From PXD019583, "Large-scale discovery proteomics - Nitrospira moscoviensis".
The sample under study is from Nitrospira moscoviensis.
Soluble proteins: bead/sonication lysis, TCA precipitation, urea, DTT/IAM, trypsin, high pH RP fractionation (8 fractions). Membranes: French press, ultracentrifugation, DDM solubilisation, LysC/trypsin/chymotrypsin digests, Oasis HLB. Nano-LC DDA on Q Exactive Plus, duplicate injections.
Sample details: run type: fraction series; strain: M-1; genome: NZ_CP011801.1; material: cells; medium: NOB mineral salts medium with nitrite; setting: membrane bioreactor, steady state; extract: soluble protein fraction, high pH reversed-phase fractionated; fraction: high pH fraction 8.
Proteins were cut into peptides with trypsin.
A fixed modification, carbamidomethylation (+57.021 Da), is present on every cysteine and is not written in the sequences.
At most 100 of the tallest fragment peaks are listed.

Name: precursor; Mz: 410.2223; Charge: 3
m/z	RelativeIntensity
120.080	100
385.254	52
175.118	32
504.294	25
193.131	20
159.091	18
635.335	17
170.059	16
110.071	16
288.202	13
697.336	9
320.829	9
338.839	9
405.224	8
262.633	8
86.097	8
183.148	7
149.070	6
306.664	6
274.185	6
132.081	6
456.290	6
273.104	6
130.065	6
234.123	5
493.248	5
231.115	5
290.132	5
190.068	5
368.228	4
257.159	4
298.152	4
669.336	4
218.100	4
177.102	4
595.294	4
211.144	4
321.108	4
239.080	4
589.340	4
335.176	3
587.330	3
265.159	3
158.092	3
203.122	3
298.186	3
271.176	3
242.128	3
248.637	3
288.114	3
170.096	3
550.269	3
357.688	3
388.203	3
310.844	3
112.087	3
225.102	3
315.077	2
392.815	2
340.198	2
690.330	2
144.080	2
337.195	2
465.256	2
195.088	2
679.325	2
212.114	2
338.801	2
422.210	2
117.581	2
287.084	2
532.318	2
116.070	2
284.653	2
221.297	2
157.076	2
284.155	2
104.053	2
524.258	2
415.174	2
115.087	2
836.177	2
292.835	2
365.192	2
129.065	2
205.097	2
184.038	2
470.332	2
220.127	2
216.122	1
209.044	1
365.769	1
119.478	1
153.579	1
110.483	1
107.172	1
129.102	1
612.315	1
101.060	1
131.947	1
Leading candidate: GGLHGAFGFPIR
Probability: 0.99
Modified residues: none
Formula: C58H85N17O13
Mass error: -5.0 ppm
Explained intensity: 51%
Backbone bonds with an ion: 8 of 11
Protein: histidine kinase (NITMOv2_4074, A0A0K2GHM6)
Peaks accounted for:
- F immonium, 120.080
- y3, 385.254
- y1, 175.118
- y3++, 193.131
- H immonium, 110.071
- y2, 288.202
- b8, 697.336
- L/I immonium, 86.097
- internal-PI-CO, 183.148
- b6, 493.248
- y3-NH3, 368.228
- internal-FG-CO, 177.102
- internal-PI, 211.144
- y5, 589.340
- y1-NH3, 158.092
- y2-NH3, 271.176
- R-NH3 immonium, 112.087
- a4, 337.195
- a6, 465.256
- internal-HG, 195.088
- b8-H2O, 679.325
- b5, 422.210
- y4, 532.318
- b4, 365.192
- internal-GA, 129.065
- internal-FG, 205.097